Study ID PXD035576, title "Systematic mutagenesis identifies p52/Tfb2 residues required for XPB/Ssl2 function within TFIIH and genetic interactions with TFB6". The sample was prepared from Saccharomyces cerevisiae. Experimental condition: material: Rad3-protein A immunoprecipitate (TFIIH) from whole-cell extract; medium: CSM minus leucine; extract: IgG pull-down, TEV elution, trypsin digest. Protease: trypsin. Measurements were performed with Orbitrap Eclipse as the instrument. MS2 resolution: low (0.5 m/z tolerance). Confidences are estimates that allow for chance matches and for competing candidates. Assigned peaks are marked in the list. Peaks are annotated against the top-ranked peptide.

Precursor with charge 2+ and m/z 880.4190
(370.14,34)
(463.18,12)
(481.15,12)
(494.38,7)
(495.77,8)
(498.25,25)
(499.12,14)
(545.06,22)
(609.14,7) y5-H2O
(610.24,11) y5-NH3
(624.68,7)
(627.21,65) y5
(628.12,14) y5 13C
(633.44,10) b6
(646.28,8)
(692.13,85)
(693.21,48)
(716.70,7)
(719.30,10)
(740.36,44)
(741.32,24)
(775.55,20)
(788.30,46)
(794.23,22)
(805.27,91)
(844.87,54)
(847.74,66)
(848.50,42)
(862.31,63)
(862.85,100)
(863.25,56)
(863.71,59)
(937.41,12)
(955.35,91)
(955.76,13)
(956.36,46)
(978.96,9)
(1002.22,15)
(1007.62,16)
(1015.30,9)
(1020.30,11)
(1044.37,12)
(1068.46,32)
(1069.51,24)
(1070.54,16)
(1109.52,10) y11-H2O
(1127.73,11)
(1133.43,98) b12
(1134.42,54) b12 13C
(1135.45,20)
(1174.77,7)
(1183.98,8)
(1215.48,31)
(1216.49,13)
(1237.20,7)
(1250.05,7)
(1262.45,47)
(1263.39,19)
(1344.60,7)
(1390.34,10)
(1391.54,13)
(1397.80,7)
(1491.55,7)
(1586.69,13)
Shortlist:
- SFGIPMMVVGGGGYTMR (0.90)
Modifications: none
Formula: C77H122N20O21S3
Precursor mass error: -1.2 ppm
Intensity explained: 15%
Bond coverage: 2 of 16
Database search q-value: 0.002
Organism: Saccharomyces cerevisiae
Measured neutral mass: 1758.823 Da
Residues the ladder does not order: S1-M6, M7-G12, G13-R17